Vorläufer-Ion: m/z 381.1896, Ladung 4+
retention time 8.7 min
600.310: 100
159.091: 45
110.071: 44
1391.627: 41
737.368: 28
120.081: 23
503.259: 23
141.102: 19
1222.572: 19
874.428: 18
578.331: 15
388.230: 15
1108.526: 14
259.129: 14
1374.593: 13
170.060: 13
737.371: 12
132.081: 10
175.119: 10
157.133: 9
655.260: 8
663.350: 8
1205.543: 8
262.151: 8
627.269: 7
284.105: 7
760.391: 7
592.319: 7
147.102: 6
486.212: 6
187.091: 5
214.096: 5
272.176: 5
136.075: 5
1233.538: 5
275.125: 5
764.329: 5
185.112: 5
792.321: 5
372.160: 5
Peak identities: y1 175.119 | y3 388.230 | y4 503.259 | y5 600.310 | y6 737.368 | y7 874.428 | y9 1108.526 | y10 1222.572 | y10-NH3 1205.543 | y11-NH3 1391.627 | a2 272.176 | int(HH) 275.125 | int(NSFH) 486.212 | imm(H) 110.071 | imm(F) 120.081 | imm(W) 159.091
Suggested sequence: LWNSFHHPDNVR (secure, 99%)
Modified residues: none
Mass error: +1.3 ppm
Backbone bonds with an ion: 8 of 11
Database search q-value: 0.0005
Measured neutral mass: 1520.729 Da
Order not fixed by the main ion series: L1-W2, S4-F5, N10-V11

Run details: Proteins were proteolysed with trypsin.